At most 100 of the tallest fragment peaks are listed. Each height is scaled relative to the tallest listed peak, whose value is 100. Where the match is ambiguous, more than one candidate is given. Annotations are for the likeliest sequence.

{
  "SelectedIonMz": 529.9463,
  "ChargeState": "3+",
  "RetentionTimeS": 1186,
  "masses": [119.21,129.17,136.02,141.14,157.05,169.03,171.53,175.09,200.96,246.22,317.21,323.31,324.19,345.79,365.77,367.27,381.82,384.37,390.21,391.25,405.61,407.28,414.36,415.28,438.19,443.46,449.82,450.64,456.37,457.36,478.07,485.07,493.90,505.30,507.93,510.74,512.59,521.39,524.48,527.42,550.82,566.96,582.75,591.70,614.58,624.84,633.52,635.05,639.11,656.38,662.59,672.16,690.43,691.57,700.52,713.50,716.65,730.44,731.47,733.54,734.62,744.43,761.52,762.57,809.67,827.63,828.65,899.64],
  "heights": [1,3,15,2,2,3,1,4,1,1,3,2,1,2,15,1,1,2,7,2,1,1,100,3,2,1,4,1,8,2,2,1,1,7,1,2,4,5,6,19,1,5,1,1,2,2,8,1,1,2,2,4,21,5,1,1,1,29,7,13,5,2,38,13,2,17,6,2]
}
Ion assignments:
129.17 a1
136.02 imm. Y
175.09 y1
317.21 y5²⁺
365.77 y6²⁺
390.21 y3
391.25 y3 isotope
414.36 y7²⁺
449.82 y8²⁺
456.37 b4
457.36 b4 isotope
505.30 y4
527.42 b5
566.96 y10²⁺
633.52 y5
690.43 b6
691.57 b6 isotope
730.44 y6
731.47 y6 isotope
733.54 a7
761.52 b7
762.57 b7 isotope
827.63 y7
828.65 y7 isotope
Peptide call: RAIDAYAPPKDSQR (99%)
Modifications: none
Molecular formula: C68H110N22O22
Bonds covered: 9 of 13
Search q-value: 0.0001
Protein's organism: Methylorubrum extorquens
Residues the ladder does not order: R1-D4, S12-Q13

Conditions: The biological material was derived from Methylorubrum extorquens PA1. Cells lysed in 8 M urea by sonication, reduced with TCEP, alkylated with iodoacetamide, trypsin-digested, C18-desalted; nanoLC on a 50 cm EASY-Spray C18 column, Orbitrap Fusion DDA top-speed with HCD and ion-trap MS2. Experimental condition: strain: PA1; material: bacterial cells. Proteolysis: trypsin. The spectra come from Orbitrap Fusion, and fragmentation was by HCD. The fragment scans are low resolution (about ±0.5 m/z).